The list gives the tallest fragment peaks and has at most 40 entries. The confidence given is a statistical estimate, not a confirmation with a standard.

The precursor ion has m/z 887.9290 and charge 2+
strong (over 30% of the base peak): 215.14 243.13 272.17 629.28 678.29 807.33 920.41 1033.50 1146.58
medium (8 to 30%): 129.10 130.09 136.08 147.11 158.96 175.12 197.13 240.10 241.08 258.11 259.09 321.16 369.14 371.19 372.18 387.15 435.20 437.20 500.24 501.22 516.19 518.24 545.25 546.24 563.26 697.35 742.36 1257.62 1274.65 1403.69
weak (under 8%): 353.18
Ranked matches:
* LEEEQIILEDQNC[+71.0371]K | 0.99
Modifications: propionamide on C13
Calculated mass: 1773.8455 Da
Error: -1.1 ppm
Matched intensity: 88%
Bonds covered: 12 of 13
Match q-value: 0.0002
Species: Homo sapiens
Residues the ladder does not order: L1-E2
Ions assigned: 129.10 y1-H2O | 130.09 y1-NH3 | 147.11 y1 | 215.14 a2 | 240.10 int EQ-H2O | 241.08 int EE-H2O | 243.13 b2 | 258.11 int EQ | 259.09 int EE | 321.16 y2 | 353.18 int EQI-H2O | 369.14 int EEQ-H2O | 371.19 int EQI | 372.18 b3 | 387.15 int EEQ | 435.20 y3 | 500.24 int EEQI | 501.22 b4 | 516.19 int EEEQ | 545.25 y4-H2O | 546.24 y4-NH3 | 563.26 y4 | 629.28 b5 | 678.29 y5 | 742.36 b6 | 807.33 y6 | 920.41 y7 | 1033.50 y8 | 1146.58 y9 | 1257.62 y10-NH3 | 1274.65 y10 | 1403.69 y11

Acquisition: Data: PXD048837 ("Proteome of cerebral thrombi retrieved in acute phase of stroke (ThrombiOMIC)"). The sample was obtained from Homo sapiens. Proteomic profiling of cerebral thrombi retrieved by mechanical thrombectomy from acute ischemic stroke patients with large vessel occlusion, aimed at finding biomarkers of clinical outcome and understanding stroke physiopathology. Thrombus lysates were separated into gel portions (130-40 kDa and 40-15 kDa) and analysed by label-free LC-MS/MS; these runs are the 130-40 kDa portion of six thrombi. Protease used: trypsin. The spectra come from Q Exactive, and fragmentation was by HCD.